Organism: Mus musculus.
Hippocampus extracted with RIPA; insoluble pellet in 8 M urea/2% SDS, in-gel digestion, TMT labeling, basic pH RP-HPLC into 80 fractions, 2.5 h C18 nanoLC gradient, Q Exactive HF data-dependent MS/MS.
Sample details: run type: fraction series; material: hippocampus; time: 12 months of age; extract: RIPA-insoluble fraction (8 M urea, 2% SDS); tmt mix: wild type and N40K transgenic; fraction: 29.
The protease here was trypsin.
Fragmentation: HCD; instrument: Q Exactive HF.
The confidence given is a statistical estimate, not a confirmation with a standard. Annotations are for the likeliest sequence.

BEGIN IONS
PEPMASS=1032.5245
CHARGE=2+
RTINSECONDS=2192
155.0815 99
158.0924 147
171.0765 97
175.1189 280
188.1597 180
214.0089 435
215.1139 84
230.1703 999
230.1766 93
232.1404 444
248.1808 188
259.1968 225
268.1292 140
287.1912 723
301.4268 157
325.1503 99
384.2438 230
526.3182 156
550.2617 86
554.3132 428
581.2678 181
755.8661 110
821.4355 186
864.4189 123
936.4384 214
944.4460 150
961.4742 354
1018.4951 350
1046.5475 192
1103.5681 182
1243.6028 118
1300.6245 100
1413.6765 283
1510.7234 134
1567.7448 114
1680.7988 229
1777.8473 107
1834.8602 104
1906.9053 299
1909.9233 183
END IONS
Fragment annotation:
ion	m/z
GP internal	155.0815
y1-NH3+	158.0924
P(ox)G internal	171.0765
y1+	175.1189
y2-NH3+	215.1139
whole tag	230.1703
y2+	232.1404
a1+	259.1968
PP(ox)G internal	268.1292
b1+	287.1912
GPP(ox)G internal	325.1503
b2+	384.2438
a4+	526.3182
PP(ox)GPQG internal	550.2617
b4+	554.3132
y5+	581.2678
y15++	755.8661
b7+	821.4355
y8+	864.4189
y9-NH3+	944.4460
y9+	961.4742
y10+	1018.4951
b9+	1046.5475
b10+	1103.5681
y12+	1243.6028
y13+	1300.6245
y14+	1413.6765
y15+	1510.7234
y16+	1567.7448
y17+	1680.7988
y18+	1777.8473
Interpretation: (tmt)-GPP(ox)GPP(ox)GPQGPP(ox)GIGYEGR
Est. probability: 75%
Other possibilities: another sequence or form (prob. 25%)